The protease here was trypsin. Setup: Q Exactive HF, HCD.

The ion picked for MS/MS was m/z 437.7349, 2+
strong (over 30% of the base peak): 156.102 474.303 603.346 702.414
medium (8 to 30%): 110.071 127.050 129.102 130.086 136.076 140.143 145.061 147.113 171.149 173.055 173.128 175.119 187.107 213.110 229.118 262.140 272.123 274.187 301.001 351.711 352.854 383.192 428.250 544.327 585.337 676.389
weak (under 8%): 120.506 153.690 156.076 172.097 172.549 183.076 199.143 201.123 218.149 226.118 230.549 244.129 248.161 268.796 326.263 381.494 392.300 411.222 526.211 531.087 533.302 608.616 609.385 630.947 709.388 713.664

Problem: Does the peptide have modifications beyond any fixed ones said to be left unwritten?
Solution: Yes. Modification list: lactylation on K5.

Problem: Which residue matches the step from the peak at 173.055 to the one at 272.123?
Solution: Difference 99.068, in line with valine (V) (residue mass 99.068).

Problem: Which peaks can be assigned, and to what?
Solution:
- 175.119: y1 +R
- 274.187: y2 +V
- 474.303: y3 +K(+72.02)
- 603.346: y4 +E
- 702.414: y5 +V
- 351.711: y5(2+)
- 173.055: b2 +GD
- 272.123: b3 +V
- 585.337: y4-H2O
- 145.061: a2
- 244.129: a3

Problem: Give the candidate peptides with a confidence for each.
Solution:
1) GDVEK(+72.02)VR, 90%